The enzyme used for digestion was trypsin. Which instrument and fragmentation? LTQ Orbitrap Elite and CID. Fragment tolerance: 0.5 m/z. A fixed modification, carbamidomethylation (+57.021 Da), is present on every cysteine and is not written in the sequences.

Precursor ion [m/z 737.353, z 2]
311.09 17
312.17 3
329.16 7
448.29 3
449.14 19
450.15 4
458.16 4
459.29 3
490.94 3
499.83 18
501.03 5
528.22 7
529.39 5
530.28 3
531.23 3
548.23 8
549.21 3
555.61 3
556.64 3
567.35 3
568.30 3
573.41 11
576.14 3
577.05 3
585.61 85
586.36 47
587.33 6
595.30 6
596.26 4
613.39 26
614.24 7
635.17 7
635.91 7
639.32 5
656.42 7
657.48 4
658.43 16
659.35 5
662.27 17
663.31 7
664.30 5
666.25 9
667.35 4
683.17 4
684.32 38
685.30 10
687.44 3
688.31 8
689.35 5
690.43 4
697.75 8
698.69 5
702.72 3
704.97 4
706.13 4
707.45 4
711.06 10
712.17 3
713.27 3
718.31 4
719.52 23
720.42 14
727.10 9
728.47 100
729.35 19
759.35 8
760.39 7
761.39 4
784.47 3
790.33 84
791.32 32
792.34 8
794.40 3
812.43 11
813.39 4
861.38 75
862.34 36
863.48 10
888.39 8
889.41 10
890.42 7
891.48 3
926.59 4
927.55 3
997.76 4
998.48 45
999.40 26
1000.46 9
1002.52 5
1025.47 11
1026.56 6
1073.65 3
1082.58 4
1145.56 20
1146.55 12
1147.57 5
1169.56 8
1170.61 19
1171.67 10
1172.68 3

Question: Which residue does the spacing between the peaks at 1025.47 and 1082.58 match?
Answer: The gap comes to 57.11. The residue that fits is glycine (G), residue mass 57.02.

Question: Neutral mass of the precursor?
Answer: It comes to 1472.691 Da, via (m/z − 1.00728) × 2.

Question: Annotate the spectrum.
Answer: 311.09 b3-H2O, 329.16 b3, 448.29 a4, 449.14 y4, 450.15 y4 isotope, 458.16 b4-H2O, 499.83 y10^2+, 548.23 y5, 549.21 y5 isotope, 573.41 y11^2+, 595.30 b5-H2O, 613.39 b5, 614.24 b5 isotope, 656.42 a6, 658.43 y12^2+, 662.27 y6, 663.31 y6 isotope, 666.25 b6-H2O, 684.32 b6, 685.30 b6 isotope, 728.47 precursor-H2O^2+, 790.33 y8, 791.32 y8 isotope, 794.40 b8-H2O, 812.43 b8, 813.39 b8 isotope, 861.38 y9, 862.34 y9 isotope, 998.48 y10, 999.40 y10 isotope, 1025.47 b10, 1026.56 b10 isotope, 1082.58 b11, 1145.56 y11, 1146.55 y11 isotope

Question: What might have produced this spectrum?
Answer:
* GTK(ac)FHAGANVGCGR [very high]